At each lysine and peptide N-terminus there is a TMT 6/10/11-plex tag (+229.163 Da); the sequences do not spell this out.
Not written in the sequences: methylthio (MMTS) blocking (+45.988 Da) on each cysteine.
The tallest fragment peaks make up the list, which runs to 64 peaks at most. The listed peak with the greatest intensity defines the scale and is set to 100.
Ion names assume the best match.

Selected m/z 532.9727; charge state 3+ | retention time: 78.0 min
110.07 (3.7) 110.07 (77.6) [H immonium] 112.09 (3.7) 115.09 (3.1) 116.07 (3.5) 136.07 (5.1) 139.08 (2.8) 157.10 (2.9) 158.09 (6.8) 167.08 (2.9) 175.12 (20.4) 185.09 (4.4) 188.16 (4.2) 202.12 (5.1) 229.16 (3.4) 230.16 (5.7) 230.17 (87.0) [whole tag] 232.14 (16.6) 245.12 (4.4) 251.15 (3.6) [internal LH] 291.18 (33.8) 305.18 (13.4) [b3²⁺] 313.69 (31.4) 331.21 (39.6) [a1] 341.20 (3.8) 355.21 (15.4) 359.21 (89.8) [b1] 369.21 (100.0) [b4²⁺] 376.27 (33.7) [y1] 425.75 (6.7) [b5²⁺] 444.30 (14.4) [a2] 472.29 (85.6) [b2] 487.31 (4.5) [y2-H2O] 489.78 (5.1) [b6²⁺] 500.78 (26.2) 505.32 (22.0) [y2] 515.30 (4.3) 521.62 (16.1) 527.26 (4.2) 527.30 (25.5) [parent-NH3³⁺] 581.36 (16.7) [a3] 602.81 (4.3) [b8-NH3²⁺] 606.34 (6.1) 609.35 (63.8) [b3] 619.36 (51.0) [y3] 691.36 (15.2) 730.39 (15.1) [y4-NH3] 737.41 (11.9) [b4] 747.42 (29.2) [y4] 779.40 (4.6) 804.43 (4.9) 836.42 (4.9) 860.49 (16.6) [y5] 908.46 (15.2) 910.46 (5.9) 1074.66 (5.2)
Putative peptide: ELHQLQNEK
Probability: 99%
PTMs: only the fixed ones
Calculated mass: 1595.9037 Da
Mass error: -4.6 ppm
Share of listed intensity explained: 73%
Neutral mass: 1595.896 Da
Stretches of unproven order: none

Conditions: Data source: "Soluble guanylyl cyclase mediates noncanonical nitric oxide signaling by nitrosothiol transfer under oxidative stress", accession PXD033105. Species listed for the study: Mus musculus and Rattus norvegicus. Enzymatic digestion was performed using trypsin. Mass spectrometer used: Q Exactive HF.